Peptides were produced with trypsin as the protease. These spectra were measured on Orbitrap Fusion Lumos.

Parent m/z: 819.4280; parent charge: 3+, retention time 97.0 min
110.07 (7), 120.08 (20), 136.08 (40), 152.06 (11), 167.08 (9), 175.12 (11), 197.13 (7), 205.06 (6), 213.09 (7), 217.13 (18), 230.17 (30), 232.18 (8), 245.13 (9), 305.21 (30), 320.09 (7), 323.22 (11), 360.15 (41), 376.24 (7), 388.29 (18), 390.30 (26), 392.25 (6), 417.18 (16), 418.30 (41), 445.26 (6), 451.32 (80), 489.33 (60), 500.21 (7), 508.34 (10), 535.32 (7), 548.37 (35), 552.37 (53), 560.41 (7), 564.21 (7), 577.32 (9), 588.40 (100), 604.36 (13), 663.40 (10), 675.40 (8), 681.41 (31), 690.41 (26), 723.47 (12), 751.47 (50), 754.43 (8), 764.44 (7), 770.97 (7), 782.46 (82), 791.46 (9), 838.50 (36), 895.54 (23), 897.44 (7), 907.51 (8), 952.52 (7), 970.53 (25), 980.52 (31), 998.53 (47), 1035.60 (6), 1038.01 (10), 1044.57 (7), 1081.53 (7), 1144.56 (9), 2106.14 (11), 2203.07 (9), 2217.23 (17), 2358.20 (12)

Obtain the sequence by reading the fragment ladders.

Precursor at m/z 819.4280 and 3+, hence neutral mass 2455.262 Da.

y series, reading in from the C-terminus, initial value water plus a proton (19.018):
y1 451.32: +432.30 = K(+304.21)
y2 552.37: +101.05 = T
y3 681.41: +129.04 = E
y4 782.46: +101.05 = T
y5 895.54: +113.08 = L/I
Difference between MH+ and the last y ion: 1560.73 = a gap of unknown composition

The b ladder begins at 1.007 (a proton) and is read from the N-terminus:
b1 418.30: +417.29 = L/I with the terminal +304.21
b2 489.33: +71.03 = A
b3 588.40: +99.07 = V
b4 751.47: +163.07 = Y
b5 838.50: +87.03 = S
b6 998.53: +160.03 = C(+57.02)

b 998.53 plus y 895.54 differs from the neutral mass plus two protons by 563.21 = a gap of unknown composition

Putting the steps together: [TMTpro]-LAVYSC[Carbamidomethyl][563.21]LTETK[TMTpro]. This is not a full sequence. Mass does not tell L from I, so L stands for either.

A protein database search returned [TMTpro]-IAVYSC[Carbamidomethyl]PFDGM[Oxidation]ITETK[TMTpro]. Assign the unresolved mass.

Gap 563.21 -> PFDGM[Oxidation] (563.205)
Whole peptide: calculated 2455.262 Da, measured 2455.262.

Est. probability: 99%
Ion assignments: 120.08: imm F, 136.08: imm Y, 205.06: internal GM[Oxidation], 217.13: internal PF-CO, 245.13: internal PF, 305.21: tag ion, 320.09: internal DGM[Oxidation], 360.15: internal PFD, 390.30: a1, 417.18: internal PFDG, 418.30: b1, 451.32: y1, 489.33: b2, 552.37: y2, 560.41: a3, 564.21: internal PFDGM[Oxidation], 588.40: b3, 663.40: y3-H2O, 681.41: y3, 723.47: a4, 751.47: b4, 764.44: y4-H2O, 782.46: y4, 838.50: b5, 895.54: y5, 970.53: a6, 980.52: b6-H2O, 998.53: b6, 1035.60: y7-CH4SO